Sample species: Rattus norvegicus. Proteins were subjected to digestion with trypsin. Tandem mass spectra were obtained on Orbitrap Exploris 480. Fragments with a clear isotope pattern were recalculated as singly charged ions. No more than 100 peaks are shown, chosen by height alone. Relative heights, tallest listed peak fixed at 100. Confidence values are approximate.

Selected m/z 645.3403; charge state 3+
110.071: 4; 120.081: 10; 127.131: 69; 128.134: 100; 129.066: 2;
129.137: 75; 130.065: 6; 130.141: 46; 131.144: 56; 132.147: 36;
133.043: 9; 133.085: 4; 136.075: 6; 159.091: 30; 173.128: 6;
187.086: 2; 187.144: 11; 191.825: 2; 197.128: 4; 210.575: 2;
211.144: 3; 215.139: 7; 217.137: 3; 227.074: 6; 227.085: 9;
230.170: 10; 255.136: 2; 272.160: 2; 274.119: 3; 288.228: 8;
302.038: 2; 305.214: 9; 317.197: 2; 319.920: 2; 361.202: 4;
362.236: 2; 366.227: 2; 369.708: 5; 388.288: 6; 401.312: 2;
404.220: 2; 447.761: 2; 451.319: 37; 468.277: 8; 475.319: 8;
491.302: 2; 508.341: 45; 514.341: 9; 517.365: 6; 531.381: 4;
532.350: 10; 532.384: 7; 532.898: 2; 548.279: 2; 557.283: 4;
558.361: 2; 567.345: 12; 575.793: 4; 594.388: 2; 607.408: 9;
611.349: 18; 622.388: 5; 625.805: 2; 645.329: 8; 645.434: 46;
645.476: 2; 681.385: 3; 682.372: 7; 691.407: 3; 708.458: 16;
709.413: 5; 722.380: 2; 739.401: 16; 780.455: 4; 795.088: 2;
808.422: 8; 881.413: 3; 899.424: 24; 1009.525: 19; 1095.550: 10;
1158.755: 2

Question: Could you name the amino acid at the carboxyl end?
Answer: K (lysine).

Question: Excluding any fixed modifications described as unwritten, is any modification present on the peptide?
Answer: Yes, the following: a TMTpro tag on the N-terminus, carbamidomethylation on C10 and a TMTpro tag on K11.

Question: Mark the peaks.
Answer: 120.081 (imm(F)) | 127.131 (reporter ion) | 128.134 (reporter ion) | 129.137 (reporter ion) | 130.141 (reporter ion) | 131.144 (reporter ion) | 132.147 (reporter ion) | 133.043 (imm(C(cam))) | 159.091 (imm(W)) | 305.214 (intact tag) | 362.236 (b1) | 451.319 (y1) | 475.319 (b2) | 594.388 (a3) | 611.349 (y2) | 622.388 (b3) | 691.407 (b4-H2O) | 709.413 (b4) | 722.380 (y3-NH3) | 739.401 (y3) | 780.455 (b5) | 1009.525 (b7)

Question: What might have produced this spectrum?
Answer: (tmtpro)-GLFSANDWQC(cam)K(tmtpro)
Est. probability: 0.99

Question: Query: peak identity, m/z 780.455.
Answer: Peak at m/z 780.455, assigned b5: the first 5 residues (GLFSA), charge 1+.

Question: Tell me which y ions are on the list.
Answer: y1, y2 and y3.

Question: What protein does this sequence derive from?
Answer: Zinc finger Ran-binding domain-containing protein 2 (Zranb2, O35986), residues 62 to 72.

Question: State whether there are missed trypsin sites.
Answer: No site was missed.